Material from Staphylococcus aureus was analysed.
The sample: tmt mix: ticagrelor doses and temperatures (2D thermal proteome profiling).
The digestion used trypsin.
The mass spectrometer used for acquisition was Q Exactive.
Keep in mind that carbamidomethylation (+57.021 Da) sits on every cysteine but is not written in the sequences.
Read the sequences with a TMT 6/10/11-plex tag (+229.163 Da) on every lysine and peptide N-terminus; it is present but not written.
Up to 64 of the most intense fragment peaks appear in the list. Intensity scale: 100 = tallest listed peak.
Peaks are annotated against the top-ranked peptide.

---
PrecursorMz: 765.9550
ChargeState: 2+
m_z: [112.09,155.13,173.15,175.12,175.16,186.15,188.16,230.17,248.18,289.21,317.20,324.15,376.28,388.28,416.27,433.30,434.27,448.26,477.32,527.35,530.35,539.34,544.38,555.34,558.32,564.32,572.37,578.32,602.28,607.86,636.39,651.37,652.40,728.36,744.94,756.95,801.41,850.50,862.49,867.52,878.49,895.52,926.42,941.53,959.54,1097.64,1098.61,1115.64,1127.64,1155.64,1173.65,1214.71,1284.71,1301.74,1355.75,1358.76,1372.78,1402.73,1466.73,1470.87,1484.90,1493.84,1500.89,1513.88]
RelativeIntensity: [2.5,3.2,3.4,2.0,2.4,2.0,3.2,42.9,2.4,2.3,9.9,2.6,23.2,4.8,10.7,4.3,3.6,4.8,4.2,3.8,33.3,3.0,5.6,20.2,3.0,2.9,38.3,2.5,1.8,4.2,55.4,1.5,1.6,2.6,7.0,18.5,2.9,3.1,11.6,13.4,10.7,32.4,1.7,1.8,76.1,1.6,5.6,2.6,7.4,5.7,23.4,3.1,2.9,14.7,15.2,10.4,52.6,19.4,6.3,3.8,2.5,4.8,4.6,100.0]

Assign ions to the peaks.
y_1+ +K (376.28), y_2+ +Y (539.34), y_3+ +P (636.39), y_5+ +PE (862.49), y_6+ +P (959.54), y_7+ +R (1115.64), y_7++ (558.32), y_8+ +V (1214.71), y_8++ (607.86), b_1+ +S (317.20), b_2+ +V (416.27), b_3+ +R (572.37), b_6+ +PPE (895.52), b_6++ (448.26), b_8+ +PY (1155.64), b_8++ (578.32), y_6-H2O+ (941.53), y_7-NH3+ (1098.61), b_3-NH3+ (555.34), b_4-NH3+ (652.40), b_6-NH3+ (878.49), a_1+ (289.21), a_2+ (388.28), a_3+ (544.38), a_6+ (867.52), a_8+ (1127.64), precursor-H2O++ (756.95), internal PPE (324.15), imm. R-NH3 (112.09), intact tag (230.17)

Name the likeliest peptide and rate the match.
SVRPPEPYK
Est. probability: 0.99
Competing matches: -